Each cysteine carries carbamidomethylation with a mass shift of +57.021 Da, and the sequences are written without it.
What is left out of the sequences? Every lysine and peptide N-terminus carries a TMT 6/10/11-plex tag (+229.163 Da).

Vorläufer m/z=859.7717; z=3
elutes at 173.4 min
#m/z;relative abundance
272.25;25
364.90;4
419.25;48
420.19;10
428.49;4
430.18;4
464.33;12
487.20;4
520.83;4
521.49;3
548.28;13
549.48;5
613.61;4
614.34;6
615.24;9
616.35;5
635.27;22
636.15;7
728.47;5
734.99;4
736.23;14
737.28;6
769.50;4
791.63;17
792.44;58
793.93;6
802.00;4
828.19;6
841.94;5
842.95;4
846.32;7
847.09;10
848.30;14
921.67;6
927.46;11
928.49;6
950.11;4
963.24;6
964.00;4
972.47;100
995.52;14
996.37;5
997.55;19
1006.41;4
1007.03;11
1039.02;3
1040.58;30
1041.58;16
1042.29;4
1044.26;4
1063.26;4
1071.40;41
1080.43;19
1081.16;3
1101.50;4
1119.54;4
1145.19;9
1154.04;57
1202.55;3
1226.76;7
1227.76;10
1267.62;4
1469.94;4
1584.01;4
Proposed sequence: GEAQLQAIWDQLMQTSEFPR
Reliability: secure
Not ruled out: nothing close
Modified residues: only the fixed ones; Formula: C111[13C]4H178N29[15N]O35S; Theoretical neutral mass: 2576.2896 Da; Precursor error: +1.4 ppm; Share of listed intensity explained: 68%; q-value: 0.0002; Source protein: Xanthine dehydrogenase (PAPYR_7178, A0ABQ8UI25); Observed mass: 2576.293 Da
Labelled peaks: y2+ 272.25, y3+ 419.25, y3+ M+1 420.19, b7++ 464.33, b3+ 487.20, y4+ 548.28, y4+ M+1 549.48, b4+ 615.24, b4+ M+1 616.35, y5+ 635.27, y5+ M+1 636.15, b5+ 728.47, y6+ 736.23, y6+ M+1 737.28, y12++ 769.50, y7-H2O+ 846.32, b13-H2O++ 848.30, b14++ 921.67, b7+ 927.46, b7+ M+1 928.49, b15++ 972.47, y8+ 995.52, y8+ M+1 996.37, b8+ 1040.58, b8+ M+1 1041.58, b17-H2O++ 1071.40, b17++ 1080.43, b18++ 1154.04, b9+ 1226.76, b11+ 1469.94

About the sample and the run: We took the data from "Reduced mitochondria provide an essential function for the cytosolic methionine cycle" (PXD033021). Species sampled: Paratrimastix pyriformis. Sample conditions: material: cells; tmt channels: differential centrifugation subcellular fractions (LOPIT). Enzymatic digestion was performed using trypsin. Instrument and fragmentation method: Orbitrap Fusion, CID. The fragment scans are low resolution (about ±0.5 m/z).